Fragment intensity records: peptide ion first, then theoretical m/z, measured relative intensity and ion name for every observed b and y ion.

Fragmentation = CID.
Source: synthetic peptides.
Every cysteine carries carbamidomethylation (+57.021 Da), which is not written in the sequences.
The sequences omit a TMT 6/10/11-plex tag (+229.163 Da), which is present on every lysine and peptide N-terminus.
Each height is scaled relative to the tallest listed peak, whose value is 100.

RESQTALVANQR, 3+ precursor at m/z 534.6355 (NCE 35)
[175.119,10%] "y_1"
[193.639,4%] "b_1(2+)"
[244.632,12%] "y_4(2+)"
[258.161,10%] "b_2(2+)"
[294.167,3%] "y_5(2+)"
[301.677,10%] "b_3(2+)"
[303.178,5%] "y_2"
[350.709,4%] "y_6(2+)"
[365.706,20%] "b_4(2+)"
[386.271,3%] "b_1"
[416.230,47%] "b_5(2+)"
[417.220,22%] "y_3"
[436.751,1%] "y_8(2+)"
[451.748,99%] "b_6(2+)"
[488.258,96%] "y_4"
[500.780,3%] "y_9(2+)"
[508.290,99%] "b_7(2+)"
[515.314,4%] "b_2"
[544.296,4%] "y_10(2+)"
[557.825,63%] "b_8(2+)"
[587.326,100%] "y_5"
[593.343,63%] "b_9(2+)"
[602.346,9%] "b_3"
[650.365,54%] "b_10(2+)"
[700.410,74%] "y_6"
[714.394,38%] "b_11(2+)"
[730.405,5%] "b_4"
[771.447,29%] "y_7"
[831.452,3%] "b_5"
[872.495,12%] "y_8"
[902.489,11%] "b_6"
[1000.553,3%] "y_9"
[1015.573,9%] "b_7"
[1087.585,6%] "y_10"
[1114.642,1%] "b_8"

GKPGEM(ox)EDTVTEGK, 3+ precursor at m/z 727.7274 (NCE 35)
[322.728,11%] "b_2(2+)"
[433.297,67%] "y_2"
[464.287,22%] "b_5(2+)"
[562.340,44%] "y_3"
[602.326,22%] "b_7(2+)"
[627.808,56%] "y_9(2+)"
[644.450,22%] "b_2"
[659.839,89%] "b_8(2+)"
[663.387,100%] "y_4"
[692.329,22%] "y_10(2+)"
[710.363,44%] "b_9(2+)"
[759.897,44%] "b_10(2+)"
[762.456,33%] "y_5"
[769.366,11%] "y_12(2+)"
[810.421,11%] "b_11(2+)"
[863.504,89%] "y_6"
[874.943,22%] "b_12(2+)"
[978.531,11%] "y_7"

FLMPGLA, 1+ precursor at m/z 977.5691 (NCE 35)
[357.213,2%] "y_4"
[377.239,15%] "b_1"
[488.254,1%] "y_5"
[490.323,41%] "b_2"
[621.363,100%] "b_3"
[718.416,2%] "b_4"
[775.437,8%] "b_5"
[888.521,29%] "b_6"